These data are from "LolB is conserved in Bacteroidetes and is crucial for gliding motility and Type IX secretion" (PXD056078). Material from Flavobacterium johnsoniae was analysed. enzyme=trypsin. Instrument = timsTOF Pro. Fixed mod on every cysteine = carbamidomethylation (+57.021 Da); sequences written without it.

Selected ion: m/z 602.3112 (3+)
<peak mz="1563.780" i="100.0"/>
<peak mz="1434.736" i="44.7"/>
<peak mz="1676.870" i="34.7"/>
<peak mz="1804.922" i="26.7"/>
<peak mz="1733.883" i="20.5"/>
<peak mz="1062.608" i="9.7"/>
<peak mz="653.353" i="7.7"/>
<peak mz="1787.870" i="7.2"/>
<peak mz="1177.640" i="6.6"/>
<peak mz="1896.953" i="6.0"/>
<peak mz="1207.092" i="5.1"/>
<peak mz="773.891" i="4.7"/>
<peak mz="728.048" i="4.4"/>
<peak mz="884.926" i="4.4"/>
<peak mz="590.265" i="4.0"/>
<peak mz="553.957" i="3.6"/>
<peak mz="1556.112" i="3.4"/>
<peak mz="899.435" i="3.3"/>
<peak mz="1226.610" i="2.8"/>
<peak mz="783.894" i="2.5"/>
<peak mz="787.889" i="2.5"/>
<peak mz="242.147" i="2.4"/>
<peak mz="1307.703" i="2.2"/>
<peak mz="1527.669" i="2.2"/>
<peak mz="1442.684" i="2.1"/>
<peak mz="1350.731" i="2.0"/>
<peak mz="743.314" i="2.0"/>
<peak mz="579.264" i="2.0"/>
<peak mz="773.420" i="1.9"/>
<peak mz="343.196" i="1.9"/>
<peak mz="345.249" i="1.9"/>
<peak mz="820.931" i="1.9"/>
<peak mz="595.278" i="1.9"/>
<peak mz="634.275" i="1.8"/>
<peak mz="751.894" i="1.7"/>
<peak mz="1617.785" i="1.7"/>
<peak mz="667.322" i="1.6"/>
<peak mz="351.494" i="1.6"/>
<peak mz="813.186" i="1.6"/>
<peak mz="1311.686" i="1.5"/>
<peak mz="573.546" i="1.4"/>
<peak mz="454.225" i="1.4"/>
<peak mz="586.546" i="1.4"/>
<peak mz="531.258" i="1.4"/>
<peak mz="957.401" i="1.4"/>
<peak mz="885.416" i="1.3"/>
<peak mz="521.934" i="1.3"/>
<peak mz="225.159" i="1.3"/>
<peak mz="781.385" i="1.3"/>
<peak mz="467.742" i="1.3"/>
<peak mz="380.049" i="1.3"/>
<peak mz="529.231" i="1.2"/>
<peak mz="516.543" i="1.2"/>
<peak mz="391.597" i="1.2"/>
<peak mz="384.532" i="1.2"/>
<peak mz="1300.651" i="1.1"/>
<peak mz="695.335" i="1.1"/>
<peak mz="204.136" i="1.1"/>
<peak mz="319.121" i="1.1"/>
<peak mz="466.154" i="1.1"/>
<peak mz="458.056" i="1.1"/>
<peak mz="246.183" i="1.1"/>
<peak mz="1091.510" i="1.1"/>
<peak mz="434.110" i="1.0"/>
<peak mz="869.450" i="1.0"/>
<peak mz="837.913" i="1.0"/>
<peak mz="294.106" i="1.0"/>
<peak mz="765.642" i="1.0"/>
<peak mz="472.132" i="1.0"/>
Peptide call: AGIEEQDANRNVYVVK (confident)
Molecular formula: C77H125N23O27 | Theoretical neutral mass: 1803.9115 Da | Precursor error: +0.1 ppm | Share of listed intensity explained: 71% | From protein: Multifunctional fusion protein (fabZ, A5FFU1) | Position in protein: 120-135 | Taxon: Flavobacterium johnsoniae | Stretches of unproven order: A8-Y13, V15-K16
What each peak is: 246.183: y2; 345.249: y3; 1062.608: y9; 1177.640: y10; 653.353: y11++; 1434.736: y12; 1563.780: y13; 521.934: y13+++; 1676.870: y14; 1733.883: y15; 242.147: b3; 743.314: b7; 773.891: y13-NH3++; 1442.684: b13-H2O; 1804.922: prec